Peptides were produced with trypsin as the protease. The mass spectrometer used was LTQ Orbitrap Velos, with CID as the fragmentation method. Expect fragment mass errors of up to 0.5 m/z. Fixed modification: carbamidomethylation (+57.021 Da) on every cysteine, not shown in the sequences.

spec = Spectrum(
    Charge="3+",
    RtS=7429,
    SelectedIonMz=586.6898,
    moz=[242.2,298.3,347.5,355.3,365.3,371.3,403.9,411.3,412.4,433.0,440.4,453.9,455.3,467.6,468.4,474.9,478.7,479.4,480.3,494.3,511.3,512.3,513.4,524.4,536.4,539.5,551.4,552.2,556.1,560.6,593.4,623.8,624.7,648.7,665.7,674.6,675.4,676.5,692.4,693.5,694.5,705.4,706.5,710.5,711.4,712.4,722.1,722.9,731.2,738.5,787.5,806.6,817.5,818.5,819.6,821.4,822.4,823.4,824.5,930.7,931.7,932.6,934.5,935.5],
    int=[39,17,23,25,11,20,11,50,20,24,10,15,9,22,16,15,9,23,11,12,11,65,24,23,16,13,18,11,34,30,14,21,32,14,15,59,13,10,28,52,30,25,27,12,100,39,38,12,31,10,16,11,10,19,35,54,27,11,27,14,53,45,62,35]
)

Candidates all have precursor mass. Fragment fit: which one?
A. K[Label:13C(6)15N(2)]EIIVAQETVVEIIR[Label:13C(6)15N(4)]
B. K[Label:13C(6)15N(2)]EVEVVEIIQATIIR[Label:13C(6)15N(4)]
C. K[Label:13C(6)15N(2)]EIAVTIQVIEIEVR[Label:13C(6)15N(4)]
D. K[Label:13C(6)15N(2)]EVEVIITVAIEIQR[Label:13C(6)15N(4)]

K[Label:13C(6)15N(2)]EVEVVEIIQATIIR[Label:13C(6)15N(4)], option B.

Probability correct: 0.99
Peak identities:
298.3  y(2) +IR[Label:13C(6)15N(4)]
411.3  y(3) +I
512.3  y(4) +T
711.4  y(6) +QA
824.5  y(7) +I
494.3  b(4)
593.4  b(5) +V
692.4  b(6) +V
821.4  b(7) +E
934.5  b(8) +I
524.4  b(9)++ +I
674.6  b(12)++ +QAT
731.2  b(13)++ +I
787.5  b(14)++ +I
623.8  b(11)++ or y(11)-H2O++
513.4  y(4) 13C
712.4  y(6) 13C
822.4  b(7) 13C
935.5  b(8) 13C